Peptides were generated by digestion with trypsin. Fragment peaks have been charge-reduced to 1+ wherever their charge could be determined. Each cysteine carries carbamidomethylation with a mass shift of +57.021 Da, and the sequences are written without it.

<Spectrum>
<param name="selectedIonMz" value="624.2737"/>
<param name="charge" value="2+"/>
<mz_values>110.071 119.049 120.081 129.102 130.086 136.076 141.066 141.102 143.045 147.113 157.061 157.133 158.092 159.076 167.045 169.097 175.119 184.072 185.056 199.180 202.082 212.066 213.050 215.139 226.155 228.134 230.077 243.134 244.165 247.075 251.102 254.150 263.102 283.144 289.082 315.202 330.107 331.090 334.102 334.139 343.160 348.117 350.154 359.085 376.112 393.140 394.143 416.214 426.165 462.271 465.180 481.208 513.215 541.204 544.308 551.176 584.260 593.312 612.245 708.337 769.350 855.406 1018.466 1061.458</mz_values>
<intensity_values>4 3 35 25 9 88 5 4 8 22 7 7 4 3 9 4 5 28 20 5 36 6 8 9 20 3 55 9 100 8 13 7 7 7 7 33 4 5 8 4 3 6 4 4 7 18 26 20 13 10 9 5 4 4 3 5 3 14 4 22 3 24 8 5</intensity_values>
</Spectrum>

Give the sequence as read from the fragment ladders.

The precursor ion at m/z 624.2737 carries charge 2+, so its neutral mass is 1246.533 Da.

From the C-terminus, the y series, with water plus one proton (19.018) as its origin:
y1 147.113: +128.095 = K
y2 244.165: +97.052 = P
y3 315.202: +71.037 = A
y4 462.271: +147.069 = F
y5 593.312: +131.041 = M
y6 708.337: +115.025 = D
y7 855.406: +147.069 = F
y8 1018.466: +163.060 = Y
Last y ion to whole peptide (MH+): 229.07 = maybe D + N; order not shown

b series, reading in from the N-terminus, initial value a proton (1.007):
b2 230.077: +229.070 = maybe D + N; order not shown
b3 393.140: +163.063 = Y

Reading, N- to C-terminus: [gap 229.070]YFDMFAPK (unresolved stretches are given as masses).

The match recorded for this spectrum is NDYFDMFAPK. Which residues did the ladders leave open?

229.070 = ND (calculated 229.070)
Calculated mass 1246.533 Da; observed 1246.533 Da.

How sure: very strong, 99%
Explained peaks:
F immonium 120.081
y1-H2O 129.102
y1-NH3 130.086
Y immonium 136.076
int. AP-CO 141.102
y1 147.113
int. AP 169.097
a2 202.082
b2-H2O 212.066
b2-NH3 213.050
y2-H2O 226.155
b2 230.077
y2 244.165
int. DM 247.075
int. FD 263.102
y3 315.202
int. MFA 350.154
b3-NH3 376.112
b3 393.140
int. FDM 394.143
int. DYF 426.165
y4 462.271
int. DMFA 465.180
y5 593.312
y6 708.337
y7 855.406
y8 1018.466